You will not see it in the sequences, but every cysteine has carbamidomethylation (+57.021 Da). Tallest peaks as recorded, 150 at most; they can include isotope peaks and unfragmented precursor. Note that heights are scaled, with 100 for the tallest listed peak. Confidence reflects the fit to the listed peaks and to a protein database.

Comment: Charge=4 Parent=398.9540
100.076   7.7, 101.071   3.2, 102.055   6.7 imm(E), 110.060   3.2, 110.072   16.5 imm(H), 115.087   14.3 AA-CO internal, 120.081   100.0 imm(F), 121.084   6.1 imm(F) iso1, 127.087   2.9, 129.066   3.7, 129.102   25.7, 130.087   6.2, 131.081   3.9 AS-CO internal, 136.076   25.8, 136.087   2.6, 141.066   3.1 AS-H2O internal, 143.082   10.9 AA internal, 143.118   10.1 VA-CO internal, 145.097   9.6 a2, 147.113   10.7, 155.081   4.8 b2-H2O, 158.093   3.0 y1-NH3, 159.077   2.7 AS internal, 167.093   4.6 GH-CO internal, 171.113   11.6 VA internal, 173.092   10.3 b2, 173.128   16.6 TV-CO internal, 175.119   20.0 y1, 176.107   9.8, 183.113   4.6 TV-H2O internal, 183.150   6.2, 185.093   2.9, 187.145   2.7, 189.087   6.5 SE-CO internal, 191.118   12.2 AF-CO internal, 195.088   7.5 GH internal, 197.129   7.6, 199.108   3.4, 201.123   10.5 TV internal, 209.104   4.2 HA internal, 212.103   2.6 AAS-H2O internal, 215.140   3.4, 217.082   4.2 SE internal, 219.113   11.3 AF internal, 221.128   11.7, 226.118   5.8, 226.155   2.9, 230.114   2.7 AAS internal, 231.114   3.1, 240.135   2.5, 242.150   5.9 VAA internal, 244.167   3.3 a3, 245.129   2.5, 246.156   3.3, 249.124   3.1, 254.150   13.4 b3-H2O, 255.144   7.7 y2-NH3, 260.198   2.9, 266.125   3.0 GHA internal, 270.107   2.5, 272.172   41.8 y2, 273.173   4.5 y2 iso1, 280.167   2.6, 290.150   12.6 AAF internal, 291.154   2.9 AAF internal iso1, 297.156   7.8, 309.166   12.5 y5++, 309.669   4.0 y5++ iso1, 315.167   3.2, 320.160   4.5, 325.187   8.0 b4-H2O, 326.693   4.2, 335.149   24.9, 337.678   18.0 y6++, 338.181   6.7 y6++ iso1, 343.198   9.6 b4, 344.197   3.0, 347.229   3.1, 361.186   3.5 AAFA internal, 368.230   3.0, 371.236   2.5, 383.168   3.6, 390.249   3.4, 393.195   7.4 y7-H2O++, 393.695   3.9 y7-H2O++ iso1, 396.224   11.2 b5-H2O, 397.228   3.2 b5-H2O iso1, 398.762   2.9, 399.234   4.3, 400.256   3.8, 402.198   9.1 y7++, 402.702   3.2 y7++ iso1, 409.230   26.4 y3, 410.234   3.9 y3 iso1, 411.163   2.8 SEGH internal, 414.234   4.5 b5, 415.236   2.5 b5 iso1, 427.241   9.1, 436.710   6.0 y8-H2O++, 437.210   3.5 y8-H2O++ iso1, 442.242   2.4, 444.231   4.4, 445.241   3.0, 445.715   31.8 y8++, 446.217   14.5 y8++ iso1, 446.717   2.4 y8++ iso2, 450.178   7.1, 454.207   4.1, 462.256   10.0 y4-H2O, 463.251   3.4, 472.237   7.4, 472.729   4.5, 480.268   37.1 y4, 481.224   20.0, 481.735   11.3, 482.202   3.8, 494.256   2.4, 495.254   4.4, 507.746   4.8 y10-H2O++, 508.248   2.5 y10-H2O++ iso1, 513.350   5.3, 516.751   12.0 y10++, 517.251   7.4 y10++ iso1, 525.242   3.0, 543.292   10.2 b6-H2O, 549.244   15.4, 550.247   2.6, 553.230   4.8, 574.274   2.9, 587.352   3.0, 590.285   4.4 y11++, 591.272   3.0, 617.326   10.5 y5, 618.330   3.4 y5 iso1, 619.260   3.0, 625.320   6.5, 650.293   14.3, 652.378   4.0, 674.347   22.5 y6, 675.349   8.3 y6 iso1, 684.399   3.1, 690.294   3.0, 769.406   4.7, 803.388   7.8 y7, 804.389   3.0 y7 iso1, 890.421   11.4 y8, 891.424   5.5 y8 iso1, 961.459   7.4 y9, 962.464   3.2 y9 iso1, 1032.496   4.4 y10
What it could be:
1. ATVAAFAASEGHAHPR (prob. 0.99)
Calculated mass: 1591.7855 Da
Precursor mass error: +0.9 ppm
Backbone bonds with an ion: 13 of 15
Protein: Protein lin-7 homolog (DPMN_011334, A0A9D4N4V4)
Location: 77-92

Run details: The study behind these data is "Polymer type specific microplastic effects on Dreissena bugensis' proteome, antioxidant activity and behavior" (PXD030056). The sample originates from Dreissena rostriformis bugensis. Recorded for this sample: material: digestive gland. Enzymatic digestion was performed using trypsin. Mass spectrometer used: Q Exactive HF-X.